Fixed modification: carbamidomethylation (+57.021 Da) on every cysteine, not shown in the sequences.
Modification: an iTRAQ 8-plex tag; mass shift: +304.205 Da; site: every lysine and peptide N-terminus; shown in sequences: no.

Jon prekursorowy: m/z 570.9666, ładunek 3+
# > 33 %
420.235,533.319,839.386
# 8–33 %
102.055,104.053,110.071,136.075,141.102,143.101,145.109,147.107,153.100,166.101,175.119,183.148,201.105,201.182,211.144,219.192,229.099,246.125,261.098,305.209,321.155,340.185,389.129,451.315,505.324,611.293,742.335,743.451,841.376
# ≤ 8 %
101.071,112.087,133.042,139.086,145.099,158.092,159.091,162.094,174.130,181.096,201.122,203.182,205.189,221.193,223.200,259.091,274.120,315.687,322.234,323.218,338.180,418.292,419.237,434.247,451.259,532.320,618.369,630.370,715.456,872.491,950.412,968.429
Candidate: DLPLEPMCIYR [0.99]
Mods: only the fixed ones
Chemical formula: C69[13C]7H123N18[15N]O21S2
Explained intensity: 67%
Bond coverage: 10 of 10
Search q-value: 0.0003
Precursor neutral mass: 1709.878 Da
Stretches of unproven order: none
Interpreted peaks:
mz,ion
102.06,imm(E)
104.05,imm(M)
112.09,imm(R-NH3)
133.04,imm(C(cam))
136.08,imm(Y)
158.09,y1-NH3
175.12,y1
183.15,LP-CO internal
201.11,PM-CO internal
211.14,LP internal
229.10,PM internal
246.13,CI-CO internal
274.12,CI internal
305.21,intact tag
321.16,y2-NH3
338.18,y2
340.19,PLE internal
389.13,PMC internal
420.24,b1
451.26,y3
505.32,a2
533.32,b2
611.29,y4
630.37,b3
715.46,a4
742.34,y5
743.45,b4
839.39,y6
872.49,b5
950.41,y7-H2O
968.43,y7

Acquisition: The proteins underwent trypsin digestion. Mass spectrometer used: Q Exactive.